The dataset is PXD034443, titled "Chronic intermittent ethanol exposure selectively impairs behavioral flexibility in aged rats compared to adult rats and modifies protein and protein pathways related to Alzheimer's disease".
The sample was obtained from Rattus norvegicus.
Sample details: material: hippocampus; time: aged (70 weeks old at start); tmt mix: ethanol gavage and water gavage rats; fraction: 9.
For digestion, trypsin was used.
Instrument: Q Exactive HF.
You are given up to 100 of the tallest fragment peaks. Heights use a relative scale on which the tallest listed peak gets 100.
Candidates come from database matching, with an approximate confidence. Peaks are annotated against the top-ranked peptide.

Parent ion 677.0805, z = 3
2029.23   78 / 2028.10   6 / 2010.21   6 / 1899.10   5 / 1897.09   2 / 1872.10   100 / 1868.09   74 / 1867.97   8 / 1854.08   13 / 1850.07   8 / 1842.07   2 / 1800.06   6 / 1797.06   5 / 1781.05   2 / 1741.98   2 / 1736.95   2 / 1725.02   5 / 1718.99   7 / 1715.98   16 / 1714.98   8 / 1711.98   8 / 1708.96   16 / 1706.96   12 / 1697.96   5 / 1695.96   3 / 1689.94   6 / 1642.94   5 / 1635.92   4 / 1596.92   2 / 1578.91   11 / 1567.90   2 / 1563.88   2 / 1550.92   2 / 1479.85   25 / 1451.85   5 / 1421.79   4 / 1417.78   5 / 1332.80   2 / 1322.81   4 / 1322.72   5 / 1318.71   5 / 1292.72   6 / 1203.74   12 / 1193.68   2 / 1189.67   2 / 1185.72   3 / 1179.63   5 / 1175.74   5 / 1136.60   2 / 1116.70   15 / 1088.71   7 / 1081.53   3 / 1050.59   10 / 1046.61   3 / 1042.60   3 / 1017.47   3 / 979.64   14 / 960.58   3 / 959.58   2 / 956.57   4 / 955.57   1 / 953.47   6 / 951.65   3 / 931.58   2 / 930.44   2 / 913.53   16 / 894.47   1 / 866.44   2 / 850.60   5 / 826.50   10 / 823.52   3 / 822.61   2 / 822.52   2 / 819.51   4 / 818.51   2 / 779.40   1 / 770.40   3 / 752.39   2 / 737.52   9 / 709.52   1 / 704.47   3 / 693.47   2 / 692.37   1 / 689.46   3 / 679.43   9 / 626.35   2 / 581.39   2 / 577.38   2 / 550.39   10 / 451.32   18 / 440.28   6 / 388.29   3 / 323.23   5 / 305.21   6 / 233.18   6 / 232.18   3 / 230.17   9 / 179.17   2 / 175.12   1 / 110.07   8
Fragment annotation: 110.07 = immonium H | 305.21 = whole tag | 451.32 = y1 | 550.39 = y2 | 679.43 = y3 | 709.52 = a1 | 737.52 = b1 | 822.61 = a2 | 826.50 = y4 | 850.60 = b2 | 913.53 = y5 | 951.65 = a3 | 979.64 = b3 | 1050.59 = y6 | 1088.71 = a4 | 1116.70 = b4 | 1175.74 = a5 | 1179.63 = y7 | 1185.72 = b5-H2O | 1203.74 = b5 | 1292.72 = y8 | 1332.80 = b6-H2O | 1451.85 = a7 | 1479.85 = b7 | 1550.92 = a8 | 1578.91 = b8 | 2029.23 = prec
Possible peptides:
1. [+304.2071]-K[+304.2071]IEHSFEVK[+304.2071] (confidence 99%)
Modifications: a TMTpro tag on the N-terminus, a TMTpro tag on K1 and a TMTpro tag on K9 | Molecular formula: C75[13C]21H156N16[15N]6O24 | Calculated mass: 2028.2189 Da | Backbone bonds with an ion: 8 of 8 | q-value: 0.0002 | Measured neutral mass: 2028.220 Da